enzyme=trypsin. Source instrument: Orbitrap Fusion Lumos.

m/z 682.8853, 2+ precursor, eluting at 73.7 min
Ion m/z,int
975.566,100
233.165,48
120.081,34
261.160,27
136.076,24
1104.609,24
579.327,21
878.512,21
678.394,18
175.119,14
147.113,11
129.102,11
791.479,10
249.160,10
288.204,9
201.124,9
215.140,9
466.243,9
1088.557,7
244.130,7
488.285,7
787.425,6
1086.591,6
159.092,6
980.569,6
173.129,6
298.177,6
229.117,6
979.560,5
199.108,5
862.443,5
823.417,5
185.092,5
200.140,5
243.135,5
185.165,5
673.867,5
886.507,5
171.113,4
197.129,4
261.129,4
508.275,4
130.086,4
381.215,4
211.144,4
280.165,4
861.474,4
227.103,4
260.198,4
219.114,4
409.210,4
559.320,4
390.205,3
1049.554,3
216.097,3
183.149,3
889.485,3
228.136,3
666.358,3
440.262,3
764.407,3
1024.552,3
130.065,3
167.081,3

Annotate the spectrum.
120.081 -> imm(F), 136.076 -> imm(Y), 167.081 -> int. PS-H2O, 173.129 -> int. SL-CO, 175.119 -> y1+, 185.092 -> int. PS, 199.108 -> int. EP-CO, 201.124 -> int. SL, 215.140 -> int. LE-CO, 227.103 -> int. EP, 233.165 -> a2+, 243.135 -> int. LE, 261.160 -> b2+, 280.165 -> int. PSL-H2O, 298.177 -> int. PSL, 390.205 -> b3+, 466.243 -> y3+, 488.285 -> y8++, 579.327 -> y4+, 678.394 -> y5+, 791.479 -> y6+, 878.512 -> y7+, 975.566 -> y8+, 1086.591 -> y9-H2O+, 1104.609 -> y9+

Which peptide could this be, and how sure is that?
  FLEPSLVLQYR, very high, 99%

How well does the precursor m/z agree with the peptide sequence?
With a calculated m/z of 682.8823, the error comes to +4.4 ppm.